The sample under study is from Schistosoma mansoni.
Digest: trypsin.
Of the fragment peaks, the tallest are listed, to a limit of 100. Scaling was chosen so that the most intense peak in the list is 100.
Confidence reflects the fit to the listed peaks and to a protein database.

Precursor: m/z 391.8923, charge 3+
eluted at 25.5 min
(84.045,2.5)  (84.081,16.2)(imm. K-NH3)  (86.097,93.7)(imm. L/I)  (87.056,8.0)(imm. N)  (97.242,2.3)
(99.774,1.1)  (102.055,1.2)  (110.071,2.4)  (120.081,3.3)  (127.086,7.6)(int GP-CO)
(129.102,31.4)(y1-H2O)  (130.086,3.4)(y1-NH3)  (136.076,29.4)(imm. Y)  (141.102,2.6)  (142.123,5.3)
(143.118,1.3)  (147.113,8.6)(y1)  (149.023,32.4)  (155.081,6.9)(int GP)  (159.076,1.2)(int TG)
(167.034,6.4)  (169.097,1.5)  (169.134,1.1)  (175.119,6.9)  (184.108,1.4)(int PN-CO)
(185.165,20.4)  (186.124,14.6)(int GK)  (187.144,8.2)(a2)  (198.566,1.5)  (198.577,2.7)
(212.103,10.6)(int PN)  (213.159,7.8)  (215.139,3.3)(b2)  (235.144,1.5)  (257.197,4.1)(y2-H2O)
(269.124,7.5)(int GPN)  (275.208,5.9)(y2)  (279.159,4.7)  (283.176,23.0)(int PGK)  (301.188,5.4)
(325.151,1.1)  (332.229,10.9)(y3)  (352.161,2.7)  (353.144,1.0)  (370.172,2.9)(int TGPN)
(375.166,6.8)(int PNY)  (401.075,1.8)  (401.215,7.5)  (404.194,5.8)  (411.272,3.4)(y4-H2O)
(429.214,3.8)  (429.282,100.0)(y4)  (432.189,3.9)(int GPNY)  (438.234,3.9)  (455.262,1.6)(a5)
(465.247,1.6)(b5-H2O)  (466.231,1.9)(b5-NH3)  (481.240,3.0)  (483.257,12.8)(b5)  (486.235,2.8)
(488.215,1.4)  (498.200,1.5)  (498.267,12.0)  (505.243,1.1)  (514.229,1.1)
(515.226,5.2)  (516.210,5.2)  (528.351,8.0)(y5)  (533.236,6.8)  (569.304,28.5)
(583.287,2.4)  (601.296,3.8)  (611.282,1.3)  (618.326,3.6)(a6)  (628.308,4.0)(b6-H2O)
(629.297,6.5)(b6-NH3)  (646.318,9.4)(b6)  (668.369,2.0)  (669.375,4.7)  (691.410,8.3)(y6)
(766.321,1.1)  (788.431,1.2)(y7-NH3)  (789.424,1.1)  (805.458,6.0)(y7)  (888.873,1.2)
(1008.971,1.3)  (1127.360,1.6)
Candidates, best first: {"ITGPNYVPGKK": "high"}
PTMs: none | Formula: C54H88N14O15 | Theoretical neutral mass: 1172.6554 Da | Backbone bonds with an ion: 8 of 10 | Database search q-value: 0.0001 | Species: Schistosoma mansoni | Stretches of unproven order: I1-T2, G3-P4
Apparently also in the isolation window: IVAPPER [z=2] - y1 175.119, b2 213.159, y3 401.215, y4 498.267, y5 569.304, y6 668.369